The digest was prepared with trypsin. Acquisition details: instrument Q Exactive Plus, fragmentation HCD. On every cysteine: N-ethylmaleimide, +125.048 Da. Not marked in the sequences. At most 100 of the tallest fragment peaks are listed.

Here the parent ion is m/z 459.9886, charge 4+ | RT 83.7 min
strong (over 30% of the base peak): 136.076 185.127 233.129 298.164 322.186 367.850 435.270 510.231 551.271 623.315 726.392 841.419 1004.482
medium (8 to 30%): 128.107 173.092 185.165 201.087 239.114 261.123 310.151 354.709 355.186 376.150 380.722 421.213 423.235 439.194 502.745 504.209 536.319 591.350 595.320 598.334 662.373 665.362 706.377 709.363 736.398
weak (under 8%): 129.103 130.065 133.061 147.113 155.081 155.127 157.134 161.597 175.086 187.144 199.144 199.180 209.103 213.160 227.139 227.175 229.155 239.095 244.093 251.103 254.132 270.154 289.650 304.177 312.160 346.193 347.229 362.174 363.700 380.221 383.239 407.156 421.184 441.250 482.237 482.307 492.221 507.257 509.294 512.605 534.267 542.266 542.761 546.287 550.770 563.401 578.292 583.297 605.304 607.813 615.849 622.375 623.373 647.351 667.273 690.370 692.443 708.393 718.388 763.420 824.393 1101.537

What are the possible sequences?
  AETHALLPYDQYLHR[+10.0083] (high)

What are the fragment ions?
- 136.076: immonium Y
- 161.597: y2²⁺
- 173.092: a2
- 185.127: y1
- 199.180: int. LL-CO
- 201.087: b2
- 209.103: int. HA
- 227.175: int. LL
- 233.129: int. PY-CO
- 239.114: int. TH
- 244.093: int. DQ
- 261.123: int. PY
- 304.177: y2-H2O
- 310.151: int. THA
- 312.160: b6²⁺
- 322.186: y2
- 355.186: y5-NH3²⁺
- 363.700: y5²⁺
- 367.850: y8³⁺
- 376.150: int. PYD
- 407.156: int. YDQ
- 421.184: b4-H2O
- 421.213: y6²⁺
- 423.235: int. THAL
- 435.270: y3
- 439.194: b4
- 482.237: a5
- 492.221: b5-H2O
- 502.745: y7²⁺
- 504.209: int. PYDQ
- 510.231: b5
- 512.605: y12³⁺
- 542.266: y8-H2O²⁺
- 542.761: y8-NH3²⁺
- 546.287: y13³⁺
- 551.271: y8²⁺
- 595.320: a6
- 598.334: y4
- 605.304: b6-H2O
- 607.813: y9²⁺
- 623.315: b6
- 667.273: int. PYDQY
- 709.363: y5-NH3
- 718.388: b7-H2O
- 726.392: y5
- 736.398: b7
- 824.393: y6-NH3
- 841.419: y6
- 1004.482: y7
- 1101.537: y8

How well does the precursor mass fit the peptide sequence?
Computed m/z 459.9871, giving +3.2 ppm error.

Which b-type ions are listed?
b2, b4, b5, b6 and b7.

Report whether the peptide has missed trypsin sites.
Missed sites: 0.

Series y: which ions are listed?
y1, y2, y3, y4, y5, y6, y7, y8, y9, y12 and y13.